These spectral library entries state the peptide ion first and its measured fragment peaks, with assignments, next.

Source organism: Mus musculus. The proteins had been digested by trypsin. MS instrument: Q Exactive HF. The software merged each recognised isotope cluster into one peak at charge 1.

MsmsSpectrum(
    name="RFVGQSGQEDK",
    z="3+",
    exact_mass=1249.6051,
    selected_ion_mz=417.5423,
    mz=[101.07,102.06,110.07,111.09,112.09,115.09,116.07,120.08,127.09,128.07,129.10,130.09,136.08,141.07,141.10,142.07,143.12,145.06,147.11,155.08,156.08,157.10,159.08,169.10,171.11,173.13,175.12,186.09,186.12,188.13,199.11,200.14,213.09,218.15,226.12,226.16,228.47,240.13,244.17,252.11,262.14,272.17,276.18,297.16,304.18,319.20,328.20,373.17,375.25,403.25,411.89,460.27,477.29,495.24,510.31,551.26,576.26,588.32,611.33,655.40,663.30,833.44,1076.55,1251.66],
    i=[6,5,21,3,5,8,4,6,7,6,100,22,13,3,11,13,8,3,27,3,4,2,4,9,4,6,18,7,3,7,2,4,4,5,6,12,4,7,18,6,6,6,4,2,12,2,2,4,6,11,2,14,11,3,3,3,7,5,3,2,8,4,3,13],
    ion=["imm Q","imm E","","","imm R-NH3","","","imm F","","","y1-H2O","y1-NH3","","","","","","","y1","","","","","","","","","","","","","","","","","","","","","","y2","","a2","","b2","","","y3-H2O","a3","b3","","b4","","b9++","","","y5","b5","","","y6","","",""]
)
Chance of being right: 99%

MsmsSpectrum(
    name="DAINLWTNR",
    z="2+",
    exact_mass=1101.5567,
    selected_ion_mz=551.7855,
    mz=[101.07,103.83,104.05,104.14,110.07,120.08,129.10,130.09,135.08,136.08,141.07,142.28,147.11,157.01,157.13,157.75,158.09,159.08,159.09,173.13,175.12,185.13,185.17,187.07,199.18,200.14,201.12,207.11,207.22,226.12,228.14,229.08,232.01,233.87,253.14,266.60,272.16,288.20,289.16,300.16,321.13,390.21,395.23,414.20,416.30,442.28,464.91,482.92,554.19,576.29,609.15,620.30,674.41,689.37,719.37,760.99,783.70,786.39,803.42,824.47,916.50,917.51,963.20,1000.62],
    i=[2,1,2,2,7,16,30,5,2,12,3,2,12,1,4,2,9,18,2,7,14,5,2,24,2,7,11,8,2,2,19,15,2,2,7,2,2,2,2,9,100,22,2,4,2,3,2,3,2,36,2,3,2,19,2,2,2,4,42,2,2,3,2,2],
    ion=["","","","","","","","","","","","","","","","","y1-NH3","a2","imm W","","y1","","","b2","","","","","","","","","","","","","a3","","y2","b3","","y3","","b4","","","","","","y4","","","","y5","","","","y6-NH3","y6","","y7","","",""]
)
Chance of being right: 99%

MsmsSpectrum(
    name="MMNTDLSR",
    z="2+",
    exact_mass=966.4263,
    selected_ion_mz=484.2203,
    mz=[104.05,105.07,110.07,116.07,120.08,129.10,142.07,147.11,157.10,158.09,170.06,175.12,180.10,183.15,187.09,190.07,201.07,201.12,215.09,216.10,223.16,229.12,233.17,235.09,235.12,245.13,246.09,247.08,249.10,251.15,262.15,263.09,303.21,331.13,358.21,375.24,377.13,479.26,490.26,496.26,561.30,591.31,601.37,608.27,623.41,687.34,688.33,694.48,700.44,705.35,706.40,719.41,722.48,787.40,818.38,819.37,836.40,850.57,851.58,874.43,966.42,971.48,1190.58,1273.61],
    i=[41,2,10,9,4,15,18,2,2,3,2,16,2,3,71,12,2,11,2,5,2,3,3,49,2,3,4,2,2,5,6,12,2,3,2,30,2,2,14,4,3,23,2,2,2,11,22,5,2,100,10,3,7,10,2,7,39,3,4,3,2,8,5,3],
    ion=["imm M","","","","","","","","","y1-NH3","","y1","","","","","","int(LS)","","int(NT)","","int(DL)","","a2","","y2-NH3","int(MN)","","","","y2","b2","","int(NTD)","y3-NH3","y3","b3","","y4","","","y5","","","","y6-H2O","y6-NH3","","","y6","","","","","y7-H2O","y7-NH3","y7","","","","","","",""]
)
Chance of being right: 99%

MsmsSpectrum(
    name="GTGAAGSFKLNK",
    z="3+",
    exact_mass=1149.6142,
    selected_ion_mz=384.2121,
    mz=[101.07,102.06,110.07,113.07,115.09,120.08,127.09,129.07,129.10,130.09,131.08,136.08,137.03,141.07,143.08,143.12,147.11,155.08,157.13,159.08,171.11,175.12,180.08,196.15,197.13,198.09,199.18,200.10,201.12,216.10,226.12,244.13,244.17,247.11,257.12,260.20,261.16,269.12,276.17,284.20,303.15,335.15,345.23,367.20,374.24,434.22,435.22,474.27,502.34,503.30,533.31,541.36,604.35,649.41,736.44,745.46,767.44,767.53,775.45,793.46,846.49,864.50,935.53,992.55],
    i=[32,6,8,38,9,26,5,43,100,25,58,28,4,20,7,6,36,16,4,35,8,23,6,5,7,10,5,11,4,4,6,5,5,7,4,14,15,4,7,8,10,4,8,8,17,7,15,5,11,6,6,8,5,15,15,54,82,7,6,52,6,56,9,16],
    ion=["int(GA-CO)","","","","int(AA-CO)","imm F","","int(GA)","y1-H2O","y1-NH3","y2++","","","b2-H2O","int(AA)","","y1","","","b2","","","","","","b3-H2O","","int(GAA)","","b3","","y2-NH3","","","int(GAAG)","","y2","b4-H2O","int(FK)","","","","","","y3","","","","y4","int(FKLN)","","","","y5","y6","","","","y7-H2O","y7","y8-H2O","y8","y9","y10"]
)
Chance of being right: 99%

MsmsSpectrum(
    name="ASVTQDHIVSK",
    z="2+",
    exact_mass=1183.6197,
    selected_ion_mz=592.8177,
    mz=[101.07,102.06,110.07,115.09,120.08,129.10,130.09,131.08,135.99,136.08,138.06,143.12,147.11,155.08,157.71,159.08,159.09,159.11,173.09,173.13,175.12,178.05,187.11,199.11,201.09,201.12,209.10,213.09,221.08,226.12,230.11,230.15,234.15,240.13,251.10,258.11,258.15,275.21,285.01,299.06,333.21,341.18,343.20,345.21,355.07,359.19,446.30,464.25,583.36,694.35,698.38,713.43,809.42,812.43,814.43,826.44,840.41,842.45,883.50,911.50,927.49,984.54,1039.59,1183.62],
    i=[4,4,7,4,3,100,18,10,2,9,3,5,28,4,2,14,2,8,11,2,11,3,4,3,6,3,2,2,2,10,2,3,22,25,3,3,4,8,10,7,11,4,3,16,30,3,2,8,8,6,9,2,2,6,3,8,4,3,3,8,19,3,2,10],
    ion=["imm Q","","imm H","","","y1-H2O","y1-NH3","a2","","","","","y1","","","b2","","","","","","","","","","","","","","","","a3","y2","b3-H2O","","","b3","","","","y3","b4-H2O","","","","b4","y4","y8++","y5","","y6","","y7-NH3","","","y7","","","","","y8","","",""]
)
Chance of being right: 99%

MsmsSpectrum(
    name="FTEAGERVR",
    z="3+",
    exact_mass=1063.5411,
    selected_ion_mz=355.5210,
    mz=[101.07,102.06,103.05,110.07,112.09,115.09,116.07,120.08,129.10,130.05,130.09,136.08,140.07,147.11,155.08,158.09,159.08,159.09,173.09,173.13,175.12,176.11,183.08,185.09,186.09,187.07,193.10,197.17,203.10,213.09,215.65,221.13,231.10,231.11,241.08,249.12,274.19,285.01,306.16,308.68,335.69,337.26,413.26,421.19,542.31,593.34,595.23,599.33,644.30,670.36,687.39,708.37,798.42,816.43,873.45,899.47,917.48,927.47],
    i=[1,3,5,2,2,1,1,100,8,1,2,4,1,2,3,2,1,1,2,2,13,19,2,2,2,2,1,1,7,2,2,10,6,2,1,2,3,10,5,1,1,1,3,1,1,1,4,6,1,7,19,3,5,20,3,2,31,4],
    ion=["","imm E","","","imm R-NH3","","","imm F","","","","","","","","y1-NH3","int(GE-CO)","","","","y1","","","","","int(GE)","","","int(TE-CO)","int(TE-H2O)","y3++","a2","int(TE)","b2-H2O","","b2","y2","","","y5++","y6-NH3++","","y3-NH3","","y4-NH3","","","y5-NH3","","y6-NH3","y6","","y7-H2O","y7","","y8-H2O","y8",""]
)
Chance of being right: 99%